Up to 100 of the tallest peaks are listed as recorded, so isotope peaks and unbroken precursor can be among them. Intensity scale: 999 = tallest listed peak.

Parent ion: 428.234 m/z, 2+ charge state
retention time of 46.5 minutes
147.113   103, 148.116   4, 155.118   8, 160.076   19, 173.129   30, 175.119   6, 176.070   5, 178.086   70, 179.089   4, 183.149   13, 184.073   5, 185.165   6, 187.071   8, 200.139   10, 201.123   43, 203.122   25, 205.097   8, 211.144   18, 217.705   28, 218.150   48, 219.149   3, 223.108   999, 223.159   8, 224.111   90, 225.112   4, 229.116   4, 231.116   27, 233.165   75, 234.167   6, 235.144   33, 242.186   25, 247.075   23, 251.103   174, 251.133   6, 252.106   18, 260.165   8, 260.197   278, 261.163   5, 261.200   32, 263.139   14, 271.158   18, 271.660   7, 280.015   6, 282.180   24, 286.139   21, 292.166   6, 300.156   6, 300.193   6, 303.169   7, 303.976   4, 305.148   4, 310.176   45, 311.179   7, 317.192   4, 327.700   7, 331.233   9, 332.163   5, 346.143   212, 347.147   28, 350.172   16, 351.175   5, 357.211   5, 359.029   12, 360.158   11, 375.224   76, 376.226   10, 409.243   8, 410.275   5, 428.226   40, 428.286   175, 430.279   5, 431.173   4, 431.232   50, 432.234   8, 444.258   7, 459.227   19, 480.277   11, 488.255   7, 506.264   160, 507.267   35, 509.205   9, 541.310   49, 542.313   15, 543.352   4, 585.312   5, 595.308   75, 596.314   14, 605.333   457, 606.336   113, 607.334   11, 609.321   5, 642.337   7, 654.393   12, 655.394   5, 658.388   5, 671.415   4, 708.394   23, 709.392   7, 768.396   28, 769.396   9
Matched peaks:
- 147.113: y1 +K
- 310.176: y2 +Y
- 409.243: y3 +V
- 480.277: y4 +A
- 595.308: y5 +D
- 708.394: y6 +I
- 292.166: y2-18
- 233.165: a2
- 148.116: y1 M+1
- 234.167: a2 M+1
- 311.179: y2 M+1
- 596.314: y5 M+1
- 709.392: y6 M+1
Sequences that fit:
#1 FIDAVYK: 0.90
Modifications: none | Chemical formula: C42H62N8O11 | Theoretical neutral mass: 854.4538 Da | Backbone bonds with an ion: 6 of 6 | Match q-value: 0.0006 | From protein: Cholesterol side-chain cleavage enzyme, mitochondrial (CYP11A1, P00189) | Residues: 233-239
Probably co-isolated: SYVMDIK [z=2] - b2 251.103, y2 260.197, b3 350.172, y3 375.224, y4 506.264, y5 605.333, y6 768.396

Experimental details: This one is from Bos taurus. Experimental condition: material: testes parenchyma. Protein cleavage by trypsin. The instrument was Q Exactive, and the fragmentation method was HCD.